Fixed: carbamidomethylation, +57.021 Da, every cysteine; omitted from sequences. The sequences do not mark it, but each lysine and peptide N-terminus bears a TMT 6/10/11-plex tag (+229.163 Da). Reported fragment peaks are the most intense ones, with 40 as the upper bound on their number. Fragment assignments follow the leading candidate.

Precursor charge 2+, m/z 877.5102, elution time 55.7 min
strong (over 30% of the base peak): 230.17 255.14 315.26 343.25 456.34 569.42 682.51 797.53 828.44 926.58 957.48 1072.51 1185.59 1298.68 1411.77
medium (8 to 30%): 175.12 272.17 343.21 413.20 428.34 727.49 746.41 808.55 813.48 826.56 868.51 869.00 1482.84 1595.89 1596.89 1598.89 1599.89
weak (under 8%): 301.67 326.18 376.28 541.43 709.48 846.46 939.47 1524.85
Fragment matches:
175.12: y1
272.17: y2
343.21: y3
828.44: y8
957.48: y9
1072.51: y10
1185.59: y11
1298.68: y12
1411.77: y13
343.25: b1
456.34: b2
569.42: b3
682.51: b4
797.53: b5
926.58: b6
1482.84: b12
255.14: y2-NH3
326.18: y3-NH3
939.47: y9-H2O
315.26: a1
428.34: a2
541.43: a3
868.51: prec-H2O^2
869.00: prec-NH3^2
230.17: cleaved tag
Leading candidate: LLLLDEPSMGLAPR
Probability correct: 99%
Close rivals: none
Chemical formula: C76[13C]4H137N18[15N]O22S
Bond coverage: 9 of 13
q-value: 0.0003
Taxon: Oceanidesulfovibrio marinus
Precursor neutral mass: 1753.006 Da
Residues whose order the peaks leave open: P7-L11

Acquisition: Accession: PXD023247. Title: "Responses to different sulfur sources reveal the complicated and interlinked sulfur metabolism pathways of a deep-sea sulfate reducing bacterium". Sample organism: Oceanidesulfovibrio marinus. Recorded for this sample: run type: fraction series; strain: CS1; material: cells. Digest: trypsin. Tandem mass spectra were obtained on Q Exactive Plus by means of HCD fragmentation.